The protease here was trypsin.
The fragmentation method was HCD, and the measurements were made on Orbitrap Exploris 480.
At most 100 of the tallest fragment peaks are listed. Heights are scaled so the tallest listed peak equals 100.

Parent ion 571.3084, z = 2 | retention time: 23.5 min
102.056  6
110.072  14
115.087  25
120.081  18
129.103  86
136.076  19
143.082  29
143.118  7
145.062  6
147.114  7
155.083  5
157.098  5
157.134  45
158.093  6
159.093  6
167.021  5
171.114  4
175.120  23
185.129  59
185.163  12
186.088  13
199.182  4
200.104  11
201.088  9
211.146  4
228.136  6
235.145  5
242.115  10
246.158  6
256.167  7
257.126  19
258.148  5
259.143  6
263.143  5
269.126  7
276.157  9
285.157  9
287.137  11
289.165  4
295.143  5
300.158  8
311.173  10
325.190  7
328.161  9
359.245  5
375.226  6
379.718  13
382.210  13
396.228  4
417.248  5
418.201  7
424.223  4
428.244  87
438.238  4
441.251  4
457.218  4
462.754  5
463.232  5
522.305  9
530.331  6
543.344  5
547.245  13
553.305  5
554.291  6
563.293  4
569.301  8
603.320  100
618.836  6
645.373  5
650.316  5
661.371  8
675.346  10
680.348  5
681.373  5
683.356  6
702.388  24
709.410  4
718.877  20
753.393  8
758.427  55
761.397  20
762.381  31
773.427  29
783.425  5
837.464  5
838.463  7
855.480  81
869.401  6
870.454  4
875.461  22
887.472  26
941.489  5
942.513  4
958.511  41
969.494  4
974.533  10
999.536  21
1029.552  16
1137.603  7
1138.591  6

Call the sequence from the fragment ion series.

Precursor record: m/z 571.3084 | charge 2+ | neutral mass 1140.602 Da.

Reading from the C-terminal end, the y series starts at water plus a proton (19.018):
y1 175.120: +156.102 = R
y3 417.248: +242.128 = perhaps E + L/I, or K + N (order unknown)
y4 530.331: +113.083 = L/I
y5 661.371: +131.040 = M
y6 758.427: +97.056 = P
y7 855.480: +97.053 = P
y8 942.513: +87.033 = S
y9 999.536: +57.023 = G
Taking the last y ion from MH+ leaves 142.07 = tentatively A + A

With a proton (1.007) as the starting point, the b ladder from the N-terminus reads:
b2 143.082: +142.075 = tentatively A + A
b3 200.104: +57.022 = G
b4 287.137: +87.033 = S

What the steps support is [142.075]GSPPML[242.128]R; they leave the rest open. Read L as L or I.

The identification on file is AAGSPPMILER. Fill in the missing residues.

AA accounts for the 142.075 gap (calc. 142.074).
LE accounts for the 242.128 gap (calc. 242.127).
Whole peptide: calculated 1140.596 Da, measured 1140.602.

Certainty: secure, 99%
Peak annotations: imm. E = 102.056, a2 = 115.087, b2 = 143.082, y1-NH3 = 158.093, y1 = 175.120, b3 = 200.104, int(GSP) = 242.115, a4 = 259.143, b4-H2O = 269.126, b4 = 287.137, y6++ = 379.718, y3 = 417.248, y7++ = 428.244, y8-H2O++ = 462.754, b6-H2O = 463.232, y4 = 530.331, y5 = 661.371, y6 = 758.427, y7-H2O = 837.464, y7 = 855.480, y8 = 942.513, y9 = 999.536